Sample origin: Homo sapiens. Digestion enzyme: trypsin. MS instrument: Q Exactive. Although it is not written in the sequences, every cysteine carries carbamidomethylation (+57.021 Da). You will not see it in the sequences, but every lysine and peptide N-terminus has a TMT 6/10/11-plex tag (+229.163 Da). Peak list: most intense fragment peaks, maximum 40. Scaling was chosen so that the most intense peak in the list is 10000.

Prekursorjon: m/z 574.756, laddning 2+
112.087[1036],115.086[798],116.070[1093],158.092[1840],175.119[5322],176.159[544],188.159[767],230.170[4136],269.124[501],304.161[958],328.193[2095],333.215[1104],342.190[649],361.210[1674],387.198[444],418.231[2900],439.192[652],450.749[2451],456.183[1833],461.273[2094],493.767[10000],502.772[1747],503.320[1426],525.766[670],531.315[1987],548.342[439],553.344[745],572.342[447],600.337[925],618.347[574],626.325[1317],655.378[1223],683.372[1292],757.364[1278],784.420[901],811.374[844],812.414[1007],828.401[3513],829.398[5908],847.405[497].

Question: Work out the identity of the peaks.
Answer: y1 (175.119), whole tag (230.170), b2 (418.231), b3 (531.315), y1-NH3 (158.092), b1 (361.210), a3 (503.320), a1 (333.215), R-NH3 immonium (112.087), y2 (304.161), b4-H3PO4 (600.337), precursor-H3PO4++ (525.766), y3-CH4SO (387.198)

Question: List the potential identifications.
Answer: MGLS[+79.9663]M[+15.9949]ER (0.99)

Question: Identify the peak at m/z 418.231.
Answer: The peak at m/z 418.231 is the ion b2, which here means the first 2 residues (MG), charge 1+.